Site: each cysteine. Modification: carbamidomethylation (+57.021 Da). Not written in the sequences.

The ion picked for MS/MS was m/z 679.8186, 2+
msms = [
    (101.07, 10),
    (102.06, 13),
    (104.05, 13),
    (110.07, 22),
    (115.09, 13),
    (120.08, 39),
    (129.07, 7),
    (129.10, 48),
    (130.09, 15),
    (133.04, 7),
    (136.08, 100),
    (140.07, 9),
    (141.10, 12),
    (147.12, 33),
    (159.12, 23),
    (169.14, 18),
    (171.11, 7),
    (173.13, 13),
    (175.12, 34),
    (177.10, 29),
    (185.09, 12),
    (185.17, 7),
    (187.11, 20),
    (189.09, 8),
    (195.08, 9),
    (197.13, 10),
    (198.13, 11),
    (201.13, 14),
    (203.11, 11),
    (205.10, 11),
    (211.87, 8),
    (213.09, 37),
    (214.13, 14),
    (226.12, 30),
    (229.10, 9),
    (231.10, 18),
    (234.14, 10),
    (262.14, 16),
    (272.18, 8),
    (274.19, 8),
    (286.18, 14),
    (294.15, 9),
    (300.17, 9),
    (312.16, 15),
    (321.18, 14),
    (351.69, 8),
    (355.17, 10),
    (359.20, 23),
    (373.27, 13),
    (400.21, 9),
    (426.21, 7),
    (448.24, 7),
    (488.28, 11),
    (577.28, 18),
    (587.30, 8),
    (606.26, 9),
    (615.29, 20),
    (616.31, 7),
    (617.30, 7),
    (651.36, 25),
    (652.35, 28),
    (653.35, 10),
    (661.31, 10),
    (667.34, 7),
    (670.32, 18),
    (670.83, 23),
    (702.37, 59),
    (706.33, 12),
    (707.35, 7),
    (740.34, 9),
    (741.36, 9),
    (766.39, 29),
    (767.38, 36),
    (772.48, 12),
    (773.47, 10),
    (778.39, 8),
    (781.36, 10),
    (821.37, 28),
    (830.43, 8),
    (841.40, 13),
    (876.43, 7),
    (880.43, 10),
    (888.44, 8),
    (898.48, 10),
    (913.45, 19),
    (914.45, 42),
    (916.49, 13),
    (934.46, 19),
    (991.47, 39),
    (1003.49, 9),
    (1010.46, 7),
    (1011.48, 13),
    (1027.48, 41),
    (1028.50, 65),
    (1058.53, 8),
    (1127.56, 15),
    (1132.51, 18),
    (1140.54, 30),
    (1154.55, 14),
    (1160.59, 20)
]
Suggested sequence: GFYGLDESDLDK (95%)
Modifications: none
Molecular formula: C60H87N13O23
Backbone bonds with an ion: 7 of 11
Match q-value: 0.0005
Source protein: 2-oxoglutarate dehydrogenase complex component E1 (OGDH, Q02218)
Protein positions: 173-184
Observed mass: 1357.623 Da
Cleavage: one end was not made by the enzyme
Ion assignments: imm. E at 102.06 | imm. F at 120.08 | y1-H2O at 129.10 | y1-NH3 at 130.09 | imm. Y at 136.08 | y1 at 147.12 | a2 at 177.10 | b2 at 205.10 | y2 at 262.14 | p-H2O^2 at 670.83 | y6 at 706.33 | y7 at 821.37 | y8 at 934.46 | y9 at 991.47 | y10 at 1154.55

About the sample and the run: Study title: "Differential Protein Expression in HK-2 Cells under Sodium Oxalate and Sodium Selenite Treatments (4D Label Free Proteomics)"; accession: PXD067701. Sample source (organism): Homo sapiens. Sample conditions: strain: HK-2; material: cells. Proteolytic enzyme: trypsin. The peptide ions were fragmented by HCD; the mass spectrometer was Q Exactive.